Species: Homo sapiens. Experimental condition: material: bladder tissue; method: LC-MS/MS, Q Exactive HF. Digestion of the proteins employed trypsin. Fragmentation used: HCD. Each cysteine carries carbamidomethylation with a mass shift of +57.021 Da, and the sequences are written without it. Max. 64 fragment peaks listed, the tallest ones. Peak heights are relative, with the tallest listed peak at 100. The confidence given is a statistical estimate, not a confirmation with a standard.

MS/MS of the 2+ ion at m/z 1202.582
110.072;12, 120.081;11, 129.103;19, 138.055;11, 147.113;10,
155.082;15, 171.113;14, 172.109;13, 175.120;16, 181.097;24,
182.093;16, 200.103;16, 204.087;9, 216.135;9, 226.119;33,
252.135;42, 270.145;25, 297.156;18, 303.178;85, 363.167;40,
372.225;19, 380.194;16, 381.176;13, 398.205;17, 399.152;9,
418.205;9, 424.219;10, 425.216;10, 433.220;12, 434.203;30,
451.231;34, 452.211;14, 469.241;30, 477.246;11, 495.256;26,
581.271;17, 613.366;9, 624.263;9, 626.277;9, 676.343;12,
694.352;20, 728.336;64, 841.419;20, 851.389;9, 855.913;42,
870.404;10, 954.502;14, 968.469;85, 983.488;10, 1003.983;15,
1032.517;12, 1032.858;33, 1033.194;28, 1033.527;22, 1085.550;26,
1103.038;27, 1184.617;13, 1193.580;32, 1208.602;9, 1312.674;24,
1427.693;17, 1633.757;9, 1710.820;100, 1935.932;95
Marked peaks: 175.120 is y(1) +R; 303.178 is y(2) +Q; 418.205 is y(3) +D; 581.271 is y(4) +Y; 728.336 is y(5) +F; 841.419 is y(6) +I; 954.502 is y(7) +L; 1085.550 is y(8) +M; 1184.617 is y(9) +V; 1312.674 is y(10) +Q; 1427.693 is y(11) +D; 1710.820 is y(14) +PGE; 855.913 is y(14)²⁺; 1935.932 is y(17) +PGA; 968.469 is y(17)²⁺; 1003.983 is y(18)²⁺ +A; 1103.038 is y(20)²⁺ +PT; 200.103 is b(2) +QA; 297.156 is b(3) +P; 398.205 is b(4) +T; 469.241 is b(5) +A; 694.352 is b(8) +PGA; 182.093 is b(2)-H2O; 380.194 is b(4)-H2O; 381.176 is b(4)-NH3; 451.231 is b(5)-H2O; 452.211 is b(5)-NH3; 676.343 is b(8)-H2O; 172.109 is a(2); 1193.580 is parent-H2O²⁺; 155.082 is int PG; 226.119 is int APG; 252.135 is int APT-H2O; 270.145 is int APT; 399.152 is int PGED; 424.219 is int PTAPG; 495.256 is int PTAPGA; 626.277 is int PGEDQV; 120.081 is immonium F
Peptide call: QAPTAPGAPGEDQVMLIFYDQR
Match probability: 99%
Other candidates: -
Modifications: none | Molecular formula: C106H162N28O34S | Bonds covered: 16 of 21 | Species: Homo sapiens